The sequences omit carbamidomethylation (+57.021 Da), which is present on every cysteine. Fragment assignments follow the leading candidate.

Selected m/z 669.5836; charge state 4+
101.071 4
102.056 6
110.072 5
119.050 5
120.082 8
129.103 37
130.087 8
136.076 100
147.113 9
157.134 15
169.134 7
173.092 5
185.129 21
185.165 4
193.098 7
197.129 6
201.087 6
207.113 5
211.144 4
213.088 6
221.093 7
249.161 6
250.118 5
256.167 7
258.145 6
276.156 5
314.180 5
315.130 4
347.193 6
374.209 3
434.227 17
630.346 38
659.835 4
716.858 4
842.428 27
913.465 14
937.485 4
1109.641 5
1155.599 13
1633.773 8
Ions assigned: 136.08 Imm-Y; 630.35 y6+; 129.10 y1-H2O+; 842.43 y8+; 185.13 b2+; 434.23 y4+; 157.13 a2+; 913.47 y9+; 1155.60 y12+; 147.11 y1+; 130.09 y1-NH3+; 221.09 internal YG; 256.17 b3+; 193.10 internal YG-CO; 169.13 internal PV-CO; 201.09 internal AE; 197.13 internal PV; 258.15 y2-H2O+; 102.06 Imm-E; 347.19 y3+; 213.09 internal PD; 314.18 internal GGKA; 173.09 internal AE-CO; 276.16 y2+; 716.86 y14++; 659.84 y13++; 315.13 internal AEN
Best hit: LAAYYGAGYLAENYGGKAPDPVSAEK (90%)
PTMs: none | Molecular formula: C122H179N29O39 | Monoisotopic mass: 2674.2915 Da | Explained intensity: 85% | Bond coverage: 12 of 25 | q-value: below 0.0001 | Observed mass: 2674.305 Da

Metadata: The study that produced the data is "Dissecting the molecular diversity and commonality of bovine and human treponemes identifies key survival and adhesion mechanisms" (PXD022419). Experimental condition: material: cell pellet. Protease for the digest: trypsin. The spectra were recorded on Q Exactive.